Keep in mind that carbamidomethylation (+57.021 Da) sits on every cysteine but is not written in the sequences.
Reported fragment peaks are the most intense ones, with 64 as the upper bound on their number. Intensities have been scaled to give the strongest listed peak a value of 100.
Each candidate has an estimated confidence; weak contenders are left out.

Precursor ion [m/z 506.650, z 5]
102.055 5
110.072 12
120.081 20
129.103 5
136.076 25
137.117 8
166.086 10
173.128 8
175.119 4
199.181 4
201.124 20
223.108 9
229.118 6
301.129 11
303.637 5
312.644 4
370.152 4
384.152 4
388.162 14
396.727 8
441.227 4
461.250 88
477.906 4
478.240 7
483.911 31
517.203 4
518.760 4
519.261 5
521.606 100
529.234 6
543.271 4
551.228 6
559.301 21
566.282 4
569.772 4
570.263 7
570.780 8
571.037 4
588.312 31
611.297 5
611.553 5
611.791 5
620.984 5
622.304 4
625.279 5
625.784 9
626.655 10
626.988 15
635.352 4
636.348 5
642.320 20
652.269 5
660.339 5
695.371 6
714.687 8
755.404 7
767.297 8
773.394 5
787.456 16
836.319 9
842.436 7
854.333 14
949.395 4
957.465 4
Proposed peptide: SYHYTDSLLQREN(+0.98)ERNLFSR
Confidence in the match: almost certain
Not ruled out: none
Theoretical neutral mass: 2528.2044 Da | Matched intensity: 74% | Source protein: Synemin (SYNM, O15061) | Species: Homo sapiens | Measured neutral mass: 2528.214 Da | Residues whose order the peaks leave open: S1-H3, R11-E12, N16-S19
Fragment assignments:
102.055 5 Imm-E
110.072 12 Imm-H
120.081 20 Imm-F
129.103 5 unassigned
136.076 25 Imm-Y
137.117 8 unassigned
166.086 10 unassigned
173.128 8 SL-CO internal
175.119 4 y1
199.181 4 unassigned
201.124 20 SL internal
223.108 9 a2
229.118 6 unassigned
301.129 11 YH internal
303.637 5 unassigned
312.644 4 unassigned
370.152 4 b3-H2O
384.152 4 b6(2+)
388.162 14 b3
396.727 8 y6(2+)
441.227 4 y10(3+)
461.250 88 y7(2+)
477.906 4 unassigned
478.240 7 unassigned
483.911 31 y11(3+)
517.203 4 HYTD internal
518.760 4 y8(2+)
519.261 5 y8(2+) isotope
521.606 100 y12(3+)
529.234 6 QREN(+0.98) internal
543.271 4 unassigned
551.228 6 b4
559.301 21 y13(3+)
566.282 4 unassigned
569.772 4 unassigned
570.263 7 unassigned
570.780 8 unassigned
571.037 4 unassigned
588.312 31 y14(3+)
611.297 5 unassigned
611.553 5 unassigned
611.791 5 unassigned
620.984 5 unassigned
622.304 4 unassigned
625.279 5 unassigned
625.784 9 unassigned
626.655 10 y15(3+)
626.988 15 y15(3+) isotope
635.352 4 unassigned
636.348 5 y5
642.320 20 unassigned
652.269 5 b5
660.339 5 y16(3+)
695.371 6 unassigned
714.687 8 y17(3+)
755.404 7 unassigned
767.297 8 b6
773.394 5 y12-NH3(2+)
787.456 16 unassigned
836.319 9 b7-H2O
842.436 7 unassigned
854.333 14 b7
949.395 4 b8-H2O
957.465 4 unassigned

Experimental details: The analysed material came from Homo sapiens. Experimental condition: material: prostate tissue, FFPE radical prostatectomy; extract: whole cell protein extract, FASP digest; method: super-SILAC spike-in, SAX fractionation, Q Exactive. The digestion used trypsin. Fragmented using HCD.